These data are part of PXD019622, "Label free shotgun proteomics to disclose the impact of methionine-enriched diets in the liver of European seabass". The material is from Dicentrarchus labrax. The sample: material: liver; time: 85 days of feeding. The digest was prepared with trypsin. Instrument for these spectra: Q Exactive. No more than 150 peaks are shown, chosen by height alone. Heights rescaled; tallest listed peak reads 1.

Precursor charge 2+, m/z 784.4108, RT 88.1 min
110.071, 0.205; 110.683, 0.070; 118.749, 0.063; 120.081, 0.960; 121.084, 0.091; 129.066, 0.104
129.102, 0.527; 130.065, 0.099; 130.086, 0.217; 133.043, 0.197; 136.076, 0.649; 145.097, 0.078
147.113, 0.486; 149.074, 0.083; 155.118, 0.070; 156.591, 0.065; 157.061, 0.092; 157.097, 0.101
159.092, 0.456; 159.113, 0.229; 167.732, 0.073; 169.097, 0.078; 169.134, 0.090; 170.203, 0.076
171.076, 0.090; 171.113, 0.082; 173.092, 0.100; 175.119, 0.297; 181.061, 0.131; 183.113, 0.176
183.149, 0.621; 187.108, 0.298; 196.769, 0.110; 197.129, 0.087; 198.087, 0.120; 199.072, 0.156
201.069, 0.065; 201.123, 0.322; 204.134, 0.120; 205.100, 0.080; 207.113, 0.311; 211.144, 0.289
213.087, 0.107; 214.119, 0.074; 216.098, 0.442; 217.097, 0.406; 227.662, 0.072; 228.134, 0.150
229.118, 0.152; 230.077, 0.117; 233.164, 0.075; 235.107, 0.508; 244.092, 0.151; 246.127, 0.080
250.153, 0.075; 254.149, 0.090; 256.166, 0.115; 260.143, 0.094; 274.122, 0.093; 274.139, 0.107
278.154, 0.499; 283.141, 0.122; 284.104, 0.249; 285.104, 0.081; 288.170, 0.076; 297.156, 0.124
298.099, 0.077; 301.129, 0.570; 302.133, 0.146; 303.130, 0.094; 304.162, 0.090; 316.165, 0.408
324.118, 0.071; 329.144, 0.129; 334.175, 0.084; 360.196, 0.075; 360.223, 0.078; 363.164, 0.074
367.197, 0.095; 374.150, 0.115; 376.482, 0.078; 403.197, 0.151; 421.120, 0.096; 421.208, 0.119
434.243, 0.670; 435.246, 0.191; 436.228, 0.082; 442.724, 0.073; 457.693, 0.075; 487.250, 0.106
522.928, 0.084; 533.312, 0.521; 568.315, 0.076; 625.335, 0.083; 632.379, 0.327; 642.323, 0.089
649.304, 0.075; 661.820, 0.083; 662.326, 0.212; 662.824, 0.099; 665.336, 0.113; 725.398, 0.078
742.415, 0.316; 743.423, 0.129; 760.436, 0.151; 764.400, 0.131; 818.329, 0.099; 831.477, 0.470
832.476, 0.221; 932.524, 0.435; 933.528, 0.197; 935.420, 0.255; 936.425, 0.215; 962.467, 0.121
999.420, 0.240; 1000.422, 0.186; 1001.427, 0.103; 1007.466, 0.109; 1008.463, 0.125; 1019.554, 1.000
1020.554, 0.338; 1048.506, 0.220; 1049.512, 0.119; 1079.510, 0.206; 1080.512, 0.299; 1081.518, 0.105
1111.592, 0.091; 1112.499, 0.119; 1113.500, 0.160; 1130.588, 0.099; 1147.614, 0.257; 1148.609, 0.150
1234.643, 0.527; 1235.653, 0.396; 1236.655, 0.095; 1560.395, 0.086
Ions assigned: 147.11 y1 +K, 278.15 y2 +M, 434.24 y4 +GV, 533.31 y5 +V, 632.38 y6 +V, 760.44 y7 +Q, 831.48 y8 +A, 932.52 y9 +T, 1019.55 y10 +S, 1147.61 y11 +Q, 1234.64 y12 +S, 235.11 b2 +FS, 334.18 b3 +V, 421.21 b4 +S, 129.10 y1-H2O, 130.09 y1-NH3, 260.14 y2-H2O, 360.20 y3-NH3, 1130.59 y11-NH3, 217.10 b2-H2O, 316.17 b3-H2O, 403.20 b4-H2O, 207.11 a2, 256.17 internal-VVG, 274.14 internal-SVS, 303.13 internal-SQS, 120.08 imm(F), 121.08 imm(F) isotope, 435.25 y4 isotope, 832.48 y8 isotope, 933.53 y9 isotope, 1020.55 y10 isotope, 1148.61 y11 isotope, 1235.65 y12 isotope, 1236.66 y12 2nd isotope
Peptide call: FSVSQSTAQVVGVMK
Certainty: 0.99
PTMs: none
Precursor error: -0.3 ppm
Share of listed intensity explained: 43%
Bond coverage: 12 of 14
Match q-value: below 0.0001
Measured neutral mass: 1566.807 Da
Order not shown by the fragments: F1-S2, G12-V13